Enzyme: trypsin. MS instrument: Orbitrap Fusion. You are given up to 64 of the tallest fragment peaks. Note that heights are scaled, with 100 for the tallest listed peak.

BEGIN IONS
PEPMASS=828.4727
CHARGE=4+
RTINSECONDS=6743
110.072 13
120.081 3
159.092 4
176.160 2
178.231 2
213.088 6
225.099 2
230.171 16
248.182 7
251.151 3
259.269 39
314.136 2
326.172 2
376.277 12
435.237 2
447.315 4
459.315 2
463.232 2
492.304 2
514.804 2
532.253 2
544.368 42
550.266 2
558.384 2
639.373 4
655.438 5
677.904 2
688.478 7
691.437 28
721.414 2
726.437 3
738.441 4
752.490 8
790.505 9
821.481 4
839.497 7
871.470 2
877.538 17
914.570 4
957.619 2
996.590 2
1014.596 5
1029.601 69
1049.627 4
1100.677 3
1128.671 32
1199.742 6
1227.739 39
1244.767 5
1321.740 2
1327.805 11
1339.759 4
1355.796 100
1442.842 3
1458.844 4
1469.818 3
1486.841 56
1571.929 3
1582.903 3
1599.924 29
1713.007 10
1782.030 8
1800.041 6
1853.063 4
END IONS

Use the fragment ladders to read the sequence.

A neutral mass of 3309.862 Da follows from the precursor at m/z 828.4727 with charge 4+.

y series, C-terminal end first, starting from the mass of water plus a proton (19.018):
y1 376.277: +357.259 = K(+229.16)
y2 447.315: +71.038 = A
y3 544.368: +97.053 = P
y4 691.437: +147.069 = F
y5 790.505: +99.068 = V
y6 877.538: +87.033 = S
y7 1014.596: +137.058 = H
y? 1339.759: +325.163 = a stretch of undetermined residues
MH+ minus the last y ion: 1971.11 = a stretch of undetermined residues

Reading from the N-terminal end, the b series starts at a proton (1.007):
b2 688.478: +687.471 = maybe K(+229.16) + T, after taking off the terminal +229.16; order not shown
b4 914.570: +226.092 = maybe E + P; order not shown
b5 1029.601: +115.031 = D
b6 1128.671: +99.070 = V
b7 1227.739: +99.068 = V
b8 1355.796: +128.057 = Q
b9 1486.841: +131.045 = M
b10 1599.924: +113.083 = L/I
b11 1713.007: +113.083 = L/I
b12 1800.041: +87.034 = S

b 1800.041 plus y 1339.759 differs from the neutral mass plus two protons by 172.08 = maybe A + T; order not shown

Sequence with mass gaps: [gap 687.471][gap 226.092]DVVQMLLS[gap 172.08][gap 325.163]HSVFPAK[TMT6plex]. Any L could be I.

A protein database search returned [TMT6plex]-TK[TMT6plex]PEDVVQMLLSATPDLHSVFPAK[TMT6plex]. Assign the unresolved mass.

[TMT6plex]-TK[TMT6plex] weighs 687.469, for the gap of 687.471.
PE weighs 226.095, for the gap of 226.092.
AT weighs 172.085, for the gap of 172.08.
PDL weighs 325.164, for the gap of 325.163.
Whole peptide: calculated 3309.862 Da, measured 3309.862.

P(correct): 99%
Peak annotations: 110.072 (imm H), 120.081 (imm F), 213.088 (internal-PD), 225.099 (internal-HS), 230.171 (intact tag), 251.151 (internal-LH), 314.136 (internal-TPD), 326.172 (internal-PDL), 376.277 (y1), 447.315 (y2), 463.232 (internal-PDLH), 544.368 (y3), 550.266 (internal-PDLHS), 688.478 (b2), 691.437 (y4), 790.505 (y5), 877.538 (y6), 914.570 (b4), 996.590 (y7-H2O), 1014.596 (y7), 1029.601 (b5), 1100.677 (a6), 1128.671 (b6), 1199.742 (a7), 1227.739 (b7), 1321.740 (y10-H2O), 1327.805 (a8), 1339.759 (y10), 1355.796 (b8), 1458.844 (a9), 1469.818 (b9-NH3), 1486.841 (b9), 1571.929 (a10), 1582.903 (b10-NH3), 1599.924 (b10), 1713.007 (b11), 1782.030 (b12-H2O), 1800.041 (b12), 1853.063 (b13-H2O)